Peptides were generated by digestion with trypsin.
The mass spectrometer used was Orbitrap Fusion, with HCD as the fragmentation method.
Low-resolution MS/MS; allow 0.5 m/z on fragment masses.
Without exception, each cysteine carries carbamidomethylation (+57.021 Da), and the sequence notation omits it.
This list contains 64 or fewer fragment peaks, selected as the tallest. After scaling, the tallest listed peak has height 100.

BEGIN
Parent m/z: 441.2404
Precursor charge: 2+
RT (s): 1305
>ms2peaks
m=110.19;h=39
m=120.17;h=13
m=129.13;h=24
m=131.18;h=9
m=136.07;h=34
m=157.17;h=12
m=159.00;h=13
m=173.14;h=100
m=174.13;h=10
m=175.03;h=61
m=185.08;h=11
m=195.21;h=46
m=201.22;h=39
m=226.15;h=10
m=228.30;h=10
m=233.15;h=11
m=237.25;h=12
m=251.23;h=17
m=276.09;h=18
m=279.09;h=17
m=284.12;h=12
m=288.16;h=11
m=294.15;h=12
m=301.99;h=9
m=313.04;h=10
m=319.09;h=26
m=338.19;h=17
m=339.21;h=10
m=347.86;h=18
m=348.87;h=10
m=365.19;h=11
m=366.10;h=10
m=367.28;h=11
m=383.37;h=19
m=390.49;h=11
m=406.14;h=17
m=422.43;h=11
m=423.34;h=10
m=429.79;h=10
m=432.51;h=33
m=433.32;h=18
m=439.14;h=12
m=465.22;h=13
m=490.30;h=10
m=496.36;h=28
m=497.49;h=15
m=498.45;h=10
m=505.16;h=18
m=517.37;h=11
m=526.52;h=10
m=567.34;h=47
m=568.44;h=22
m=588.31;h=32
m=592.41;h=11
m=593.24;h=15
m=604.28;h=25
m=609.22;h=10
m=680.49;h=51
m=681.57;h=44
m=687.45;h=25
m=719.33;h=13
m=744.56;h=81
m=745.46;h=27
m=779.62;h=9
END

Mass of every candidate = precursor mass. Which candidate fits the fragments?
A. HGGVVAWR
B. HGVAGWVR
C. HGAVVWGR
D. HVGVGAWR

Result: B, HGVAGWVR. b and y ions matched in the spectrum: 5 for A, 9 for B, 6 for C and 6 for D.

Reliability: high
Marked peaks:
  175.03 y_1
  517.37 y_4
  588.31 y_5
  687.45 y_6
  744.56 y_7
  195.21 b_2
  294.15 b_3
  365.19 b_4
  422.43 b_5
  157.17 y_1-H2O
  276.09 b_3-H2O
  432.51 p-H2O^2
  159.00 immonium W
  745.46 y_7 iso1